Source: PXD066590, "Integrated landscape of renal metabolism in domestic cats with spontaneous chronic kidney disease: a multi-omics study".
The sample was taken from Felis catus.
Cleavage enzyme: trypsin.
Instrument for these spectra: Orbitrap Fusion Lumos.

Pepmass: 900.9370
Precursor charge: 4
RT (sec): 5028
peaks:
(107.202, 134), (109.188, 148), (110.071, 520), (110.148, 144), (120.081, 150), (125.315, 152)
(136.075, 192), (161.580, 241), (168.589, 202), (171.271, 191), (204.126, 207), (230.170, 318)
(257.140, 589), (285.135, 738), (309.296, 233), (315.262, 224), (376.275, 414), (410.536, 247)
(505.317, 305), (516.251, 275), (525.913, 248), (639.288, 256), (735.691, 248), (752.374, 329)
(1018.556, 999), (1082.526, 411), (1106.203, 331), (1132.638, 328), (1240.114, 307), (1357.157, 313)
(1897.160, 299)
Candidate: HFPEAGIHYADGATGDGRPLDVELSGSC(+57.02)SVEK(+229.16) 0.60
Measured neutral mass: 3599.719 Da
Fragment annotation: {"376.275": "y1", "505.317": "y2", "1082.526": "y8", "1106.203": "y30^3+", "285.135": "b2", "639.288": "b6", "752.374": "b7", "257.140": "a2", "110.071": "imm H", "120.081": "imm F", "136.075": "imm Y", "230.170": "tag ion"}